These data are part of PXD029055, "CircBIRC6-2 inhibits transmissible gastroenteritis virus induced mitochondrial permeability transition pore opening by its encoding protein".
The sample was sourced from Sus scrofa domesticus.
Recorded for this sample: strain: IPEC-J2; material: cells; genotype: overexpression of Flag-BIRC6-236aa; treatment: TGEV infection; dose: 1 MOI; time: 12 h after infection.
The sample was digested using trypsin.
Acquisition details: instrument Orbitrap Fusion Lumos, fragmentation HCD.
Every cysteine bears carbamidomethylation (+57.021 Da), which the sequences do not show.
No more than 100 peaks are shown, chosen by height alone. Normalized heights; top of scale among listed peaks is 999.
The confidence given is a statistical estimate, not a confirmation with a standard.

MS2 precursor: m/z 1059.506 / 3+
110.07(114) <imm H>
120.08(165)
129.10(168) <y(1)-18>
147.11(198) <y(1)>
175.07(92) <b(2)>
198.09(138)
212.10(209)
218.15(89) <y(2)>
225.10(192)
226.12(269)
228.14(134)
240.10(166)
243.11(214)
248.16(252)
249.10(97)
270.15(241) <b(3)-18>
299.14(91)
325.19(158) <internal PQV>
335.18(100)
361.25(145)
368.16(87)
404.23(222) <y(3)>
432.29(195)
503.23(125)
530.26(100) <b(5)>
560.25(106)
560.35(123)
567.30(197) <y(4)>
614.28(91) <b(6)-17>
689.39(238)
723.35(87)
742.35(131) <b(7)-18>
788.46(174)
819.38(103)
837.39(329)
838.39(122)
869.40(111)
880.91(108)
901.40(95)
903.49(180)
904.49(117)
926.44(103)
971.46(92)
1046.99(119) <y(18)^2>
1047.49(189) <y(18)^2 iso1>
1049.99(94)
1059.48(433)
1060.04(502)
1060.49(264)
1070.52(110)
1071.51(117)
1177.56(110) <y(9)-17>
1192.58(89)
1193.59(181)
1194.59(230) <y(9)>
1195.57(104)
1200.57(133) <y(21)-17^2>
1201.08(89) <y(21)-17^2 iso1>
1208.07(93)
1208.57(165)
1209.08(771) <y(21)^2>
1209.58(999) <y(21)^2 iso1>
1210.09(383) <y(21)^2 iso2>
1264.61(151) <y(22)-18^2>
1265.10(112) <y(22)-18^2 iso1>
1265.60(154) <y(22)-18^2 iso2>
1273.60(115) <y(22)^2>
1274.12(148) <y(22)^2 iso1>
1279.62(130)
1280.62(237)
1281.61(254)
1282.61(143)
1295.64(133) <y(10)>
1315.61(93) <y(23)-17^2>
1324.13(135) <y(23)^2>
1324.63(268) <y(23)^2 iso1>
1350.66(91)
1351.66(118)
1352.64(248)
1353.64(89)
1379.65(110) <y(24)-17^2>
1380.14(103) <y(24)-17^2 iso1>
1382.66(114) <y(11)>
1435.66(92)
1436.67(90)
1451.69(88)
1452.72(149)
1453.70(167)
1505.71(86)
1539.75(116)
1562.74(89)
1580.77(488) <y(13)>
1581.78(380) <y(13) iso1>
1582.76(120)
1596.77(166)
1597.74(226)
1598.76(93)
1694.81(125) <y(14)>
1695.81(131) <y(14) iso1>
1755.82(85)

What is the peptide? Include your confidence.
SSLNQTEPQVSSSHNPTSTEEQQLYWAK, 0.99

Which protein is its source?
Dual E2 ubiquitin-conjugating enzyme/E3 ubiquitin-protein ligase BIRC6 (A0A4X1TAP8), residues 4295 to 4322; the same sequence is also encoded elsewhere (other genes: 21).

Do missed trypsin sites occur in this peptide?
No site was missed.